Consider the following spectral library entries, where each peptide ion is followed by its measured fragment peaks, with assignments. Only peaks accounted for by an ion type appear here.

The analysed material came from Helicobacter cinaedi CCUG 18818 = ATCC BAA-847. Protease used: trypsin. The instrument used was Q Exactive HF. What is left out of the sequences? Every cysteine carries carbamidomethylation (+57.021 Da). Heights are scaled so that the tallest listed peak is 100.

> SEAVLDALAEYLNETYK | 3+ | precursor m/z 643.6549
102.0553; 21 [immonium E]
129.1023; 20 [y1-18]
130.0865; 19 [y1-17]
136.0758; 100 [immonium Y]
147.1127; 30 [y1]
173.0927; 20 [internal EA-28]
189.0869; 80 [a2]
201.0875; 32 [internal EA]
217.0822; 91 [b2]
244.0923; 23 [internal NE]
288.1187; 78 [b3]
300.1567; 36 [internal EAV]
310.1755; 29 [y2]
371.1914; 18 [internal DALA]
387.1876; 31 [b4]
411.2236; 33 [y3]
540.2690; 28 [y4]
637.2885; 23 [y5-17]
654.3108; 85 [y5]
668.3263; 22 [b7-18]
686.3359; 31 [b7]
767.3922; 71 [y6]
930.4529; 81 [y7]
1059.4917; 45 [y8]
1130.5327; 52 [y9]
Certainty: 0.99

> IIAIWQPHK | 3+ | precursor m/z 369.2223
129.1024; 66 [y1-18]
130.0864; 42 [y1-17]
147.1128; 69 [y1]
157.1337; 79 [internal IA-28]
159.0915; 39 [immonium W]
185.1287; 26 [internal IA]
199.1806; 55 [a2]
227.1750; 13 [b2]
235.1191; 53 [internal PH]
266.1612; 13 [y2-18]
284.1726; 24 [y2]
298.2131; 12 [b3]
315.1447; 11 [internal WQ]
363.2157; 19 [precursor-18^3+]
381.2241; 100 [y3]
491.2742; 10 [y4-18]
492.2556; 18 [y4-17]
695.3630; 47 [y5]
808.4404; 11 [y6]
879.4855; 10 [y7]
Certainty: 0.99

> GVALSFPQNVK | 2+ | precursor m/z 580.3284
120.0811; 7 [immonium F]
129.1024; 58 [a2]
147.1126; 6 [y1]
157.0972; 47 [b2]
157.1334; 20 [internal AL-28]
183.1125; 11 [internal LS-18]
185.1282; 6 [internal AL]
201.1235; 4 [internal LS]
226.1186; 13 [internal PQ]
228.1342; 64 [b3]
254.1494; 4 [internal ALS-18]
272.1604; 5 [internal ALS]
293.1717; 4 [y5^2+]
340.1622; 22 [internal PQN]
360.2252; 14 [y3]
373.1868; 4 [internal FPQ]
439.2307; 19 [internal PQNV]
471.2577; 4 [y4-17]
488.2834; 4 [y4]
568.3083; 8 [y5-17]
585.3356; 100 [y5]
732.4045; 27 [y6]
819.4360; 60 [y7]
932.5212; 14 [y8]
1003.5535; 14 [y9]
Certainty: 0.99

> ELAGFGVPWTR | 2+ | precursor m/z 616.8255
102.0555; 3 [a1]
120.0810; 20 [immonium F]
129.0658; 4 [internal AG]
175.1189; 15 [y1]
177.1020; 5 [internal GF-28]
197.1284; 19 [internal VP]
205.0964; 5 [internal GF]
215.1389; 67 [a2]
225.1229; 10 [b2-18]
243.1335; 21 [b2]
256.1436; 4 [internal PW-28]
259.1418; 3 [y2-17]
262.1195; 6 [internal GFG]
276.1663; 5 [y2]
284.1392; 9 [internal PW]
296.1607; 21 [b3-18]
333.1556; 4 [internal AGFG]
353.1818; 15 [b4-18]
385.1850; 3 [internal PWT]
445.2234; 3 [y3-17]
462.2478; 4 [y3]
500.2530; 5 [b5-18]
542.2733; 21 [y4-17]
557.2728; 7 [b6-18]
559.2985; 100 [y4]
658.3682; 11 [y5]
715.3879; 75 [y6]
862.4557; 23 [y7]
919.4775; 54 [y8]
990.5145; 60 [y9]
Certainty: 0.99

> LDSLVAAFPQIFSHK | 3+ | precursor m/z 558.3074
110.0731; 13 [immonium H]
120.0810; 100 [immonium F]
130.0866; 17 [y1-17]
143.1173; 16 [internal VA-28]
171.1127; 39 [internal VA]
201.1229; 74 [a2]
226.1165; 29 [internal PQ]
229.1187; 86 [b2]
298.1388; 62 [b3-18]
316.1519; 44 [b3]
371.2034; 19 [y3]
428.7387; 28 [y7^2+]
631.3564; 26 [y5]
1003.5346; 29 [y8]
1145.6111; 25 [y10]
Certainty: 0.99